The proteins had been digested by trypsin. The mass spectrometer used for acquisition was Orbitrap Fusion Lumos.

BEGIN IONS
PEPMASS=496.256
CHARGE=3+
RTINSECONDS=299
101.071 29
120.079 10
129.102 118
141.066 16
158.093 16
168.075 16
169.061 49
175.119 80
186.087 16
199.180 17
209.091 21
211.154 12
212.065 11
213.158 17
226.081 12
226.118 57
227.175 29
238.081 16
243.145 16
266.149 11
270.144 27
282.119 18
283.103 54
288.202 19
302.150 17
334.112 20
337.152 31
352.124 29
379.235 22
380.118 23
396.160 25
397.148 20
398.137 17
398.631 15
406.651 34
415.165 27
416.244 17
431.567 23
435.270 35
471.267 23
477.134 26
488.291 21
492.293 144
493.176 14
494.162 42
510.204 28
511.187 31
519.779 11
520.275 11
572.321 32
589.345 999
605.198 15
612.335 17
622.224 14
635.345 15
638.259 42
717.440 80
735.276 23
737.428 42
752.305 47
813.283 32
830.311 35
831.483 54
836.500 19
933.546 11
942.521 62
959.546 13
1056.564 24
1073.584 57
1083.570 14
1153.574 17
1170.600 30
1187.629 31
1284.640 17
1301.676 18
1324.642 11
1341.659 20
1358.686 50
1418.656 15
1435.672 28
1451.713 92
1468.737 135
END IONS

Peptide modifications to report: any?
No, none to report.

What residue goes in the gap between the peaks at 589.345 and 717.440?
Observed 128.095, residue mass 128.095, matched to lysine (K).

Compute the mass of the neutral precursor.
The neutral mass is 1485.746 Da, from (m/z − 1.00728) × 3.

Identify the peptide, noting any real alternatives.
QGNNNQNKPGFLR
How sure: firm, 99%
Alternatives: none in contention

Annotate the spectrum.
589.345: y5
492.293: y4
717.440: y6
175.119: y1
942.521: y8-NH3
1073.584: y9
831.483: y7
283.103: b3-NH3
1358.686: y12
169.061: b2-NH3
752.305: b7-H2O
638.259: b6-H2O
435.270: y3
572.321: y5-NH3
511.187: b5-NH3
1187.629: y10
1170.600: y10-NH3
101.071: a1
510.204: b5-H2O
396.160: b4-H2O
1056.564: y9-NH3
397.148: b4-NH3
1341.659: y12-NH3
288.202: y2
282.119: b3-H2O
1301.676: y11
302.150: int PGF
416.244: y7 2+
1284.640: y11-NH3
243.145: int NK
158.093: a2
186.087: b2
168.075: b2-H2O
959.546: y8
120.079: imm(F)